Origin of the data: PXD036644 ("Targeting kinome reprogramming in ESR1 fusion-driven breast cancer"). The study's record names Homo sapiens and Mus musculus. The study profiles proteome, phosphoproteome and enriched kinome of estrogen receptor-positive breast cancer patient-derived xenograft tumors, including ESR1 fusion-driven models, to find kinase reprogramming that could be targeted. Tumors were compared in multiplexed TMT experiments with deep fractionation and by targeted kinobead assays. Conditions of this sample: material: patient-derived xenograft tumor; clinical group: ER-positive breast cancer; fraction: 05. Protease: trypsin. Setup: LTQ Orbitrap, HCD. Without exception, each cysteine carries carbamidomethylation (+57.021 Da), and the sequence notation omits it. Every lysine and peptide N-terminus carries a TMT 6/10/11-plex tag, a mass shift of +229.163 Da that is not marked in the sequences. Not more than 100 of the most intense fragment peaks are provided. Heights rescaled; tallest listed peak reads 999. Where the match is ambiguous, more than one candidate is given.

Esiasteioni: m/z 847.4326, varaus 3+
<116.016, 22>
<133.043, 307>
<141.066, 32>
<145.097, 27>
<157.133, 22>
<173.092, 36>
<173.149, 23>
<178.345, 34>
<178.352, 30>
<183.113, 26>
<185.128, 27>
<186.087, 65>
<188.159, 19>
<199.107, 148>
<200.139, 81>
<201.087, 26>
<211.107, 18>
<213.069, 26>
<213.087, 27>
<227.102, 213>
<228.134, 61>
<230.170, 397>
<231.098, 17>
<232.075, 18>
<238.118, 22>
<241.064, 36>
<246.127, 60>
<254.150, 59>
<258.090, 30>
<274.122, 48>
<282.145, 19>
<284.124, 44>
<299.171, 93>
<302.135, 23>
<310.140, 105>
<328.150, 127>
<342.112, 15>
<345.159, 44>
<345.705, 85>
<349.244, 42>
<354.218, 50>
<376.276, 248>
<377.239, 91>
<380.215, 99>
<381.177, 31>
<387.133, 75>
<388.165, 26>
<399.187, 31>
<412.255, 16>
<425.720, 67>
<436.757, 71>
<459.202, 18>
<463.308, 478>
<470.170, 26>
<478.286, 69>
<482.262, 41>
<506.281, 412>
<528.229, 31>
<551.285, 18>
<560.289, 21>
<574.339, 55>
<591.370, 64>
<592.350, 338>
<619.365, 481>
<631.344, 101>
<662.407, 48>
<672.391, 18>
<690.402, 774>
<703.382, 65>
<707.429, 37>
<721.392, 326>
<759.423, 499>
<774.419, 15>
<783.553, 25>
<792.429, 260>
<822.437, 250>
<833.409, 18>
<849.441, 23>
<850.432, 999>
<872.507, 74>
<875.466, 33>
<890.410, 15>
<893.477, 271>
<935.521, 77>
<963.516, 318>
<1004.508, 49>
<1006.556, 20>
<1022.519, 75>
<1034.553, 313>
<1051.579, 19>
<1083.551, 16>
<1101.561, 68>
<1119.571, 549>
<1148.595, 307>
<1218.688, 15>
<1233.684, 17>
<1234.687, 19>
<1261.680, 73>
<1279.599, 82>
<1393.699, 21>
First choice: FELACLANLCPETAEESK
Conf.: confident
PTMs: only the fixed ones
Formula: C104[13C]8H180N24[15N]2O36S2
Calculated mass: 2539.2704 Da
Precursor error: +2.2 ppm
Intensity explained: 85%
Bonds covered: 17 of 17
Source protein: DNA-directed RNA polymerase II subunit RPB4 (POLR2D, O15514)
Location: 95-112
Taxon: Homo sapiens
Labelled peaks:
ion	m/z
b5	850.432
b4	690.402
y8	1119.571
b3	619.365
y2	463.308
b2	506.281
intact tag	230.170
y3	592.350
y4	721.392
b6	963.516
b7	1034.553
b8	1148.595
imm C(cam)	133.043
y6	893.477
y5	792.429
a5	822.437
y1	376.276
int PE	227.102
int PE-CO	199.107
int PET	328.150
int PET-H2O	310.140
int LAN	299.171
b1	377.239
y9	1279.599
int NL-CO	200.139
a6	935.521
int CPE	387.133
y7	1022.519
b9	1261.680
a2	478.286
y8-H2O	1101.561
int AN	186.087
y4-H2O	703.382
a3	591.370
int NL	228.134
int CL-CO	246.127
y3-H2O	574.339
y7-H2O	1004.508
int CL	274.122
a4	662.407
int ETA-H2O	284.124
int LAC	345.159
a1	349.244
int TA	173.092
y6-H2O	875.466
int PETA	399.187
int PETAE	528.229
int CP	258.090
int ET-H2O	213.087
int TA-CO	145.097
int LA	185.128
int AE	201.087
int NLC	388.165
int ETA	302.135
int LA-CO	157.133
y8^2+	560.289
a7	1006.556
a9 isotope	1234.687
y8-H2O^2+	551.285
int AC	232.075
int CLAN	459.202
b4-H2O	672.391
int ET	231.098
a9	1233.684
int LANL	412.255
y5-H2O	774.419